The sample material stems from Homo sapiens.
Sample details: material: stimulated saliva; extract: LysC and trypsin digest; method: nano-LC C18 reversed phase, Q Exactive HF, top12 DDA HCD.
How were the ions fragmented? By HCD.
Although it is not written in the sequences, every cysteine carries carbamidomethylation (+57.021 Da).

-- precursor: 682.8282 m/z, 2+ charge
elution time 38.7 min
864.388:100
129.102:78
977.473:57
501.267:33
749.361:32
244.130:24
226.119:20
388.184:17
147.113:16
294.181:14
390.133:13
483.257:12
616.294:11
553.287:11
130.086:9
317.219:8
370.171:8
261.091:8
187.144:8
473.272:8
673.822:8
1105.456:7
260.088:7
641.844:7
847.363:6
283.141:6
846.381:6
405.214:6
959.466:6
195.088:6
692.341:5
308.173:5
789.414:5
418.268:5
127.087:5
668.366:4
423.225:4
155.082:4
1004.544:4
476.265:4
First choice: SGDKIN[Deamidated]GNCTGIK
Estimated probability: 99%
Formula: C54H93N17O22S
Intensity explained: 79%
Matched peaks: 129.102: y(1)-H2O; 130.086: y(1)-NH3; 147.113: y(1); 244.130: DK internal; 260.088: b(3); 317.219: y(3); 370.171: b(4)-H2O; 388.184: b(4); 418.268: y(4); 473.272: a(5); 483.257: b(5)-H2O; 501.267: b(5); 553.287: y(10)++; 616.294: b(6); 673.822: p-H2O++; 692.341: y(6); 749.361: y(7); 846.381: y(8)-H2O; 847.363: y(8)-NH3; 864.388: y(8); 959.466: y(9)-H2O; 977.473: y(9); 1105.456: b(11)